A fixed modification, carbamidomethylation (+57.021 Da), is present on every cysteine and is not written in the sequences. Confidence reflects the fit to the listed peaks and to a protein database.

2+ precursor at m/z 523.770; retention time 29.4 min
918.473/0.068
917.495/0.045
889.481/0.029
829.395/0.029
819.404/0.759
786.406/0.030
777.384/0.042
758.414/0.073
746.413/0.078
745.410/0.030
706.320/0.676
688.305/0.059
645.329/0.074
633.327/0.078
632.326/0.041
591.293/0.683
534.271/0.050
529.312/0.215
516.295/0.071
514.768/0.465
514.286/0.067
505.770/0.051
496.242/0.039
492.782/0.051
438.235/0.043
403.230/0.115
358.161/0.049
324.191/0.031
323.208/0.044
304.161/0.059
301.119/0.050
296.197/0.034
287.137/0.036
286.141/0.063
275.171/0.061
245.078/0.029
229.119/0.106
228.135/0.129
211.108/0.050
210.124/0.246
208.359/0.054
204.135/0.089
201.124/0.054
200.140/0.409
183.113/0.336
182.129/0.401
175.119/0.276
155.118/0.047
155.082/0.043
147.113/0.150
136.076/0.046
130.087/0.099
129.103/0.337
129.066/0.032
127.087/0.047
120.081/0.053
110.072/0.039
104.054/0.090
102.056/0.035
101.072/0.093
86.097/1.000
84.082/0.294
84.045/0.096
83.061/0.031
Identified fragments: 175.12: y1 +R, 304.16: y2 +E, 403.23: y3 +V, 534.27: y4 +M, 591.29: y5 +G, 706.32: y6 +D, 819.40: y7 +I, 918.47: y8 +V, 228.14: b2 +QV, 287.14: y2-NH3, 688.31: y6-H2O, 210.12: b2-H2O, 211.11: b2-NH3, 323.21: b3-H2O, 324.19: b3-NH3, 438.24: b4-H2O, 496.24: b5-NH3, 101.07: a1, 200.14: a2, 514.77: prec-H2O(2+), 201.12: internal-ID-CO, 229.12: internal-ID, 286.14: internal-IDG, 84.05: Imm-E-H2O, 86.10: Imm-L/I, 102.06: Imm-E, 104.05: Imm-M
Top hit: QVIDGMVER
Conf.: 0.99
Calculated mass: 1045.5226 Da; Explained intensity: 63%; Bonds covered: 8 of 8; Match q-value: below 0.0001

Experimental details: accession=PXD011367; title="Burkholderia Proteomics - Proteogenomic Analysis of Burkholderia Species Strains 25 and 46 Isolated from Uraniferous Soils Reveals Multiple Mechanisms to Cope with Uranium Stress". The biological source of the sample is Burkholderia sp. H5.7(2011). Conditions of this sample: strain: SRS-46; genome: SAMN08567954; material: cells; treatment: untreated (no uranium); dose: 0 µM uranium; time: 1 day; medium: 4 M medium with 0.04% yeast extract. The protease here was trypsin. Analysis was carried out on Q Exactive.